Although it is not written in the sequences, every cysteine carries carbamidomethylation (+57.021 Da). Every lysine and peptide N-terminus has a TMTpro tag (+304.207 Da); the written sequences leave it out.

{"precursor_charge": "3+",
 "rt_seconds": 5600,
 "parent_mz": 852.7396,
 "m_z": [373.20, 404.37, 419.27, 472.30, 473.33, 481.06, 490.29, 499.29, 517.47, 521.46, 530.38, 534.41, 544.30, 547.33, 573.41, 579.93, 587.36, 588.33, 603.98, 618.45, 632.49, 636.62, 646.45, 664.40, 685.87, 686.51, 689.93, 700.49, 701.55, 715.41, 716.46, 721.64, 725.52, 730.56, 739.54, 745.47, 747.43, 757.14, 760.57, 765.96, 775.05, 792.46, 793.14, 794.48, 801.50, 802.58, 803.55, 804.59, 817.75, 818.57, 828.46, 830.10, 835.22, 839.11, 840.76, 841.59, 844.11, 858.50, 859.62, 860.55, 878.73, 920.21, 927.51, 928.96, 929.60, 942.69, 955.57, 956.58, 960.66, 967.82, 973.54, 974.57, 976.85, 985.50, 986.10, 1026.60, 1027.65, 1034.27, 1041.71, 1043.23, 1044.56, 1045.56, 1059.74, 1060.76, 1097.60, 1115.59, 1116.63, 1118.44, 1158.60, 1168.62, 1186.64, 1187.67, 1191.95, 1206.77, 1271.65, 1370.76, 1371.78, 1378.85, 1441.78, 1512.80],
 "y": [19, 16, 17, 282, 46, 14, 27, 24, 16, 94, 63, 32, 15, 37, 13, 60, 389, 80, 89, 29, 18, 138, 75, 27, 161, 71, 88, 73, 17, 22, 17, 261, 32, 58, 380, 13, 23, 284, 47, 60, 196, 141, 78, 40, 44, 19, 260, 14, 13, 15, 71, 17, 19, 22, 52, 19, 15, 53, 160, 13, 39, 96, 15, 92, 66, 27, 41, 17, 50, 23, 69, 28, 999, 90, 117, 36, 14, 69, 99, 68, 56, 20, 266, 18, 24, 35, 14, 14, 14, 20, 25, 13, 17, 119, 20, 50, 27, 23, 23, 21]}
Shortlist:
1. DASM(ox)AMCALVAAADGTIDPAER 0.70
2. DASMAM(ox)CALVAAADGTIDPAER 0.25
Protein: Tellurite resistance TerB (DEJ46_08475, A0A5P2AS96) | Protein positions: 32-53 | Observed mass: 2555.197 Da
Peak identities for the leading candidate:
472.30 y(4)
587.36 y(5)
588.33 y(5) M+1
636.62 b(9)²⁺
685.87 b(10)²⁺
721.64 b(11)²⁺
725.52 b(4)
757.14 b(12)²⁺
792.46 b(13)²⁺
801.50 y(7)
802.58 y(7) M+1
858.50 y(8)
920.21 b(16)-H2O²⁺
928.96 b(16)²⁺
973.54 y(9)
974.57 y(9) M+1
976.85 b(17)-H2O²⁺
985.50 b(17)²⁺
1043.23 b(18)²⁺
1044.56 y(10)
1045.56 y(10) M+1
1115.59 y(11)
1116.63 y(11) M+1
1186.64 y(12)
1187.67 y(12) M+1
1271.65 b(9)
1370.76 b(10)
1371.78 b(10) M+1
1441.78 b(11)
1512.80 b(12)

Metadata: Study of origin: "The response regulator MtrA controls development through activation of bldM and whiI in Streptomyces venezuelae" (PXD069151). Biological source: Streptomyces venezuelae. Cleaved with trypsin. Instrument = Orbitrap Eclipse; fragmentation = CID. MS2 resolution: low (0.5 m/z tolerance).